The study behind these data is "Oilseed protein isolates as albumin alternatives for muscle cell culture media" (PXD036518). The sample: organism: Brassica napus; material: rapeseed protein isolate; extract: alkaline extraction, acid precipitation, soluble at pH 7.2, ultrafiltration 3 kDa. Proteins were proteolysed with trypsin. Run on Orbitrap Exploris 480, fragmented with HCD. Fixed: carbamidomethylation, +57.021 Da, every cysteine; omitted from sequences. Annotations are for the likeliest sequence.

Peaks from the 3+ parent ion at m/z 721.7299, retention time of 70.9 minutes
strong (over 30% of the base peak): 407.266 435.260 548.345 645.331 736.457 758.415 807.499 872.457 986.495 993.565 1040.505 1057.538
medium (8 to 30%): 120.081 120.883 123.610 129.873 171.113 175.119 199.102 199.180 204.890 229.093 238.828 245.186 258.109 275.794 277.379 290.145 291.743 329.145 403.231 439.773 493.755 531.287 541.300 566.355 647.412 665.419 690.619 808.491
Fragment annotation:
ion	m/z
y1	175.119
y2	290.145
y3	403.231
y4	531.287
y5	645.331
y6	758.415
y7	872.457
y8	986.495
y8^2+	493.755
y9	1057.538
b5	566.355
b6	665.419
b7	736.457
b8	807.499
b10	993.565
y9-NH3	1040.505
b4-H2O	435.260
b5-H2O	548.345
b6-H2O	647.412
internal-VA	171.113
internal-NN	229.093
internal-AAD	258.109
internal-AAAD	329.145
Proposed peptide: EPLILVAAADIANNLNQLDR
Probability: 99%
Lower-ranked matches: -
Elemental formula: C94H159N27O31
Calculated monoisotopic mass: 2162.1695 Da
Precursor error: -0.8 ppm
Backbone bonds with an ion: 14 of 19
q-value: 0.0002
Measured neutral mass: 2162.168 Da
Order taken from the database: E1-L5, A9-D10